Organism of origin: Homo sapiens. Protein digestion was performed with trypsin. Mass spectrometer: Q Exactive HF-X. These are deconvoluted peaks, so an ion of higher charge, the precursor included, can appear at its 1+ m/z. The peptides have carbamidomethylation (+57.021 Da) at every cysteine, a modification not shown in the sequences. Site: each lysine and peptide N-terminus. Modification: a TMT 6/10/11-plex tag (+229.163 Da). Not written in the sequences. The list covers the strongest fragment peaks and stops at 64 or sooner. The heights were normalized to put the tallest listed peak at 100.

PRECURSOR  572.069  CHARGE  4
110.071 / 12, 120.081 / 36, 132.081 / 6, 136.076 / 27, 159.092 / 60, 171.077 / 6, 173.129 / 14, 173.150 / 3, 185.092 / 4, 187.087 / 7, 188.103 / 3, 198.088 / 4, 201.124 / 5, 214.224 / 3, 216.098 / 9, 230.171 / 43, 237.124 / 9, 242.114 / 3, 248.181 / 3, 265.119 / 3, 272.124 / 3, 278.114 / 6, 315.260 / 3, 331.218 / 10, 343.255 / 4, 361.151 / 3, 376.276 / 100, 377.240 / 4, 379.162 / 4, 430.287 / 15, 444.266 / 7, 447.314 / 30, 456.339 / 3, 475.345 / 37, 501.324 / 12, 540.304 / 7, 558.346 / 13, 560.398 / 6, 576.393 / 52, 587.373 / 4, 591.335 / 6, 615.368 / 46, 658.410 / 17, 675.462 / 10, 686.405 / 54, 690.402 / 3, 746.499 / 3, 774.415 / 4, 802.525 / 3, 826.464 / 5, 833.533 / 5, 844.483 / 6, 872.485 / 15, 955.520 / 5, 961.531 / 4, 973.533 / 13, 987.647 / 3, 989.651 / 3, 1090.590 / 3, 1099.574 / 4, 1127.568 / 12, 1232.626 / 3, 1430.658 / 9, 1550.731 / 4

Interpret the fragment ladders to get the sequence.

The precursor is at m/z 572.069, its charge is 4+, and its neutral mass is 2284.247 Da.

y series, C-terminal end first, starting from the mass of water plus a proton (19.018):
y1 376.276: +357.258 = K(+229.16)
y2 475.345: +99.069 = V
y3 576.393: +101.048 = T
y4 675.462: +99.069 = V
y5 746.499: +71.037 = A
y6 833.533: +87.034 = S
Spacing between the final y ion and MH+: 1451.72 = a gap (residues unknown)

The b ions, taken from the N-terminus, build up from a proton (1.007):
b1 331.218: +330.211 = T with the terminal +229.16
b2 430.287: +99.069 = V
b3 501.324: +71.037 = A
b4 558.346: +57.022 = G
b5 615.368: +57.022 = G
b6 686.405: +71.037 = A
b7 872.485: +186.080 = W
b8 973.533: +101.048 = T

Between the cleavages of b 973.533 and y 833.533, by the precursor mass: 479.20 = a gap (residues unknown)

The steps fix TVAGGAWT(479.20 Da)SAVTVK, where a mass stands for residues that they leave open.

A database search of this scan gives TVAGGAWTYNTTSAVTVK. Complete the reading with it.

- YNTT: calculated 479.202, observed 479.20
Whole peptide: calculated 2284.247 Da, measured 2284.247.

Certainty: confident
Marked peaks: 136.076: Imm-Y, 159.092: Imm-W, 173.129: int(VT-CO), 188.103: int(NT-CO), 198.088: int(NT-H2O), 201.124: int(VT), 216.098: int(NT), 230.171: intact tag, 237.124: int(TY-CO), 265.119: int(TY), 278.114: int(YN), 331.218: b1, 361.151: int(TYN-H2O), 376.276: y1, 379.162: int(TYN), 430.287: b2, 475.345: y2, 501.324: b3, 558.346: b4, 576.393: y3, 587.373: a5, 615.368: b5, 658.410: a6, 675.462: y4, 686.405: b6, 746.499: y5, 833.533: y6, 872.485: b7, 955.520: b8-H2O, 973.533: b8, 1232.626: b10-H2O